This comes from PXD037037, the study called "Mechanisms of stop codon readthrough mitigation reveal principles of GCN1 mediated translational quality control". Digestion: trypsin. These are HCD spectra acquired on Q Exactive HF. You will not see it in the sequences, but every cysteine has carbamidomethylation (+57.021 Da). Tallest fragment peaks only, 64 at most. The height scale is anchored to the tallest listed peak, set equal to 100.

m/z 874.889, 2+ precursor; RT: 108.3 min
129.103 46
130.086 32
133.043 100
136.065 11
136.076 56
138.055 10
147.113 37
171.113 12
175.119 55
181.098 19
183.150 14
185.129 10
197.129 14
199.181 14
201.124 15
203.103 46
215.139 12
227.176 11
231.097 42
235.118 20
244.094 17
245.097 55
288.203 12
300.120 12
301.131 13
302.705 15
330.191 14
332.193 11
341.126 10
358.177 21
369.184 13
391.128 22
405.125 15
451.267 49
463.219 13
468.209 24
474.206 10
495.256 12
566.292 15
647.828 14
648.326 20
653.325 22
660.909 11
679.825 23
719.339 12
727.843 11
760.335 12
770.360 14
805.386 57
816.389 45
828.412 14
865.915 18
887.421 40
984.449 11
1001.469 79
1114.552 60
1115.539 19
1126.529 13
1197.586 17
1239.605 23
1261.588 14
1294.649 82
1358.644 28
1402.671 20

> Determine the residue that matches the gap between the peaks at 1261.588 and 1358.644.
A residue mass of 97.053, that of proline (P), matches the observed gap of 97.056.

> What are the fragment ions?
y1 = 175.12; y2 = 288.20; y3 = 451.27; y4 = 566.29; y5 = 653.33; y6 = 816.39; y7 = 887.42; y8 = 1001.47; y9 = 1114.55; y10 = 1261.59; y11 = 1358.64; y11++ = 679.83; b2 = 231.10; b3 = 391.13; y8-NH3 = 984.45; y10-CH4SO = 1197.59; y11-CH4SO = 1294.65; y11-CH4SO++ = 647.83; a2 = 203.10; PM[Oxidation]L internal = 358.18; CPM[Oxidation] internal = 405.13; imm. C(cam) = 133.04; imm. Y = 136.08; y11-CH4SO++ isotope = 648.33

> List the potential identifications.
TECPM[Oxidation]LNAYSDYIR
Reliability: confident

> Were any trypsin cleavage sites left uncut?
No missed cleavages.

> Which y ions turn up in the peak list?
y1, y2, y3, y4, y5, y6, y7, y8, y9, y10 and y11.